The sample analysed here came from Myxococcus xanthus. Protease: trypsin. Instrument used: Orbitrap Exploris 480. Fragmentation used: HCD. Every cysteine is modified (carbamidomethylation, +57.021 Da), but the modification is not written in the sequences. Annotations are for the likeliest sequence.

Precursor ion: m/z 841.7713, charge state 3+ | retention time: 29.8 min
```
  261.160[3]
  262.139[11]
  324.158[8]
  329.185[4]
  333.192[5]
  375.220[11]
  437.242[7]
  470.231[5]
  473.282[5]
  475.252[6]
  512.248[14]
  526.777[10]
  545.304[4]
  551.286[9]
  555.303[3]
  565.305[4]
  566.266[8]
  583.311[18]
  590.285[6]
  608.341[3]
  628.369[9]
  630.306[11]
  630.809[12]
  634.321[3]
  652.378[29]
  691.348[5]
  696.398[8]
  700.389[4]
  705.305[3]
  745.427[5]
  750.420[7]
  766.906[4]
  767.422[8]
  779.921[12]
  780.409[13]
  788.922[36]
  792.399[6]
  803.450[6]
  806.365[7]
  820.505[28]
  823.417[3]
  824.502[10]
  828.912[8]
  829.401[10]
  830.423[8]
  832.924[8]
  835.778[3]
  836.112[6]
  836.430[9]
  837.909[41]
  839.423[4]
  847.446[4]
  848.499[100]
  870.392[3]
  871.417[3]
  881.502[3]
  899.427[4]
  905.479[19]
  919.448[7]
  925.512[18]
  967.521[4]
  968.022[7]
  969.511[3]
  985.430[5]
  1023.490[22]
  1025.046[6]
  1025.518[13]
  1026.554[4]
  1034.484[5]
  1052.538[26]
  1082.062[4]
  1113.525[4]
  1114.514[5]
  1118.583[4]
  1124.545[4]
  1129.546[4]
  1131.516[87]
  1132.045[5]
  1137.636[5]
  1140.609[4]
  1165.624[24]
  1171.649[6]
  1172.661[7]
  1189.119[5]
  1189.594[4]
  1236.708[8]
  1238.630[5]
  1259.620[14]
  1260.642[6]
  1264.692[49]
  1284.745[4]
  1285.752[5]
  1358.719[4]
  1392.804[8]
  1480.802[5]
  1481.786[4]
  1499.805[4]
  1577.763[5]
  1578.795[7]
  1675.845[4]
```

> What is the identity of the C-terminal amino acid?
Lysine [K].

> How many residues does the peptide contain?
Residue count: 21.

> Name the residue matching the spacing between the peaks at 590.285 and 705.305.
The gap comes to 115.020. The residue that fits is aspartate (D), residue mass 115.027.

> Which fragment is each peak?
y2 262.14; y4 475.25; b8++ 526.78; y10++ 566.27; b9++ 583.31; y5 590.29; y11++ 630.31; y11++ isotope 630.81; b5 691.35; y6 705.31; b12++ 745.43; b6 792.40; y7 806.37; p-H2O+++ 835.78; p-NH3+++ 836.11; b7 905.48; y8 919.45; b16++ 967.52; b16++ isotope 968.02; b17++ 1025.05; y9 1034.48; b8 1052.54; b18++ 1082.06; y10-H2O 1113.53; y10-NH3 1114.51; y19-H2O++ 1118.58; y10 1131.52; a9 1137.64; b9 1165.62; b20++ 1189.12; a10 1236.71; y11 1259.62; b10 1264.69; b11 1392.80

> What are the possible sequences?
LREYETIFLVKPDLTDDNVDK, probability 0.99

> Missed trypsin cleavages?
Total missed: 1 (after R2).

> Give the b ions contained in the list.
b5, b6, b7, b8, b9, b10, b11, b12, b16, b17, b18 and b20.

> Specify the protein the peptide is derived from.
Small ribosomal subunit protein bS6 (rpsF, A0AAE6G2Z7), residues 10 to 30.

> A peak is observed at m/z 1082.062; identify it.
The peak at m/z 1082.062 comes from b18++, that is, the first 18 residues (LREYETIFLVKPDLTDDN), charge 2+.